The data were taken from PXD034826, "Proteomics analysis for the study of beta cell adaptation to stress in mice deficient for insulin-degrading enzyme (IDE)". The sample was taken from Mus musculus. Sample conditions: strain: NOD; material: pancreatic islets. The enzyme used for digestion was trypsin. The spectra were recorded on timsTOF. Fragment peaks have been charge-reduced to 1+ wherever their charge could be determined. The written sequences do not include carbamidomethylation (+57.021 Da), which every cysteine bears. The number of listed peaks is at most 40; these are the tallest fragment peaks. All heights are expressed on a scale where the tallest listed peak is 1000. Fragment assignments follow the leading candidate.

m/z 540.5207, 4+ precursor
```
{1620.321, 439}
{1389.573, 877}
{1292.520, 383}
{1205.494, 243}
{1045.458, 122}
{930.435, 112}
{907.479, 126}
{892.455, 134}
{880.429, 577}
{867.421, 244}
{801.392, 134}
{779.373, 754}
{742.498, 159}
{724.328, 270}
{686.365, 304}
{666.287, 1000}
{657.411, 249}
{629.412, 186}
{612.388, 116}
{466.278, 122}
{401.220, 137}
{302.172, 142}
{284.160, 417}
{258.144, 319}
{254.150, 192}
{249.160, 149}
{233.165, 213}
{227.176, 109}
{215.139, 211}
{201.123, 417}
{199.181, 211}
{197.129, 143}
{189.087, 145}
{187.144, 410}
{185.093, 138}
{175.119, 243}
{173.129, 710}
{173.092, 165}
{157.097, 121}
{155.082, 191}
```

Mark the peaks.
466.278 y3+ +YRK; 686.365 y5+ +GY; 801.392 y6+ +D; 930.435 y7+ +E; 1045.458 y8+ +D; 1205.494 y9+ +C; 1292.520 y10+ +S; 1389.573 y11+ +P; 657.411 b6+; 629.412 a6+; 254.150 int. PGV; 401.220 int. PGVF

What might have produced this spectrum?
KKPGVFIPSCDEDGYYRK
Match confidence: 0.99

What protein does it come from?
Testican-2 (Spock2, Q9ER58), residues 327 to 344.

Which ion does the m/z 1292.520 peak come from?
m/z 1292.520 = y10+; the last 10 residues (SCDEDGYYRK), charge 1+.